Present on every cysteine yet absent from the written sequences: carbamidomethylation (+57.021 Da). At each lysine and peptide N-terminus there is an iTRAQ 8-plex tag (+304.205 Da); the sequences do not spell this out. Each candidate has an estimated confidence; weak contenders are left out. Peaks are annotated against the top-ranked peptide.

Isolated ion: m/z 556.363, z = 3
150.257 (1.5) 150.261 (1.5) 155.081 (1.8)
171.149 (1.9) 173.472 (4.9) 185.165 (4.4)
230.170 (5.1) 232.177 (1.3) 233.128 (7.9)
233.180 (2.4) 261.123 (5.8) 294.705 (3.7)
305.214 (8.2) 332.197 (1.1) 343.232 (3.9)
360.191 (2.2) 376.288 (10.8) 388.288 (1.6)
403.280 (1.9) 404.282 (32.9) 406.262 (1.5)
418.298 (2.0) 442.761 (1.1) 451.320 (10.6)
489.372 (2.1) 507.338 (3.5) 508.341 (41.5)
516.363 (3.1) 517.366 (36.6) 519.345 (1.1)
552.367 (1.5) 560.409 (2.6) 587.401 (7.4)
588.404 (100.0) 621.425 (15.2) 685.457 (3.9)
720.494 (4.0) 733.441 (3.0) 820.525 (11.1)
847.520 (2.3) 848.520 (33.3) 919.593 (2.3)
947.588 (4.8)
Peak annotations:
451.320: y1
508.341: y2
621.425: y3
720.494: y4
404.282: b1
517.366: b2
588.404: b3
685.457: b4
848.520: b5
947.588: b6
376.288: a1
489.372: a2
560.409: a3
820.525: a5
919.593: a6
233.128: int(PY-CO)
261.123: int(PY)
360.191: int(PYV)
305.214: whole tag
Call: VIAPYVVIGK
Posterior probability: 0.99
Mods: only the fixed ones
Explained intensity: 84%
Bond coverage: 9 of 9

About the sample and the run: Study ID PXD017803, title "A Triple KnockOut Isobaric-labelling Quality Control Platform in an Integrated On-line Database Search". Sampled organism(s): Saccharomyces cerevisiae. Digestion of the proteins employed trypsin. For these spectra the fragmentation method was HCD.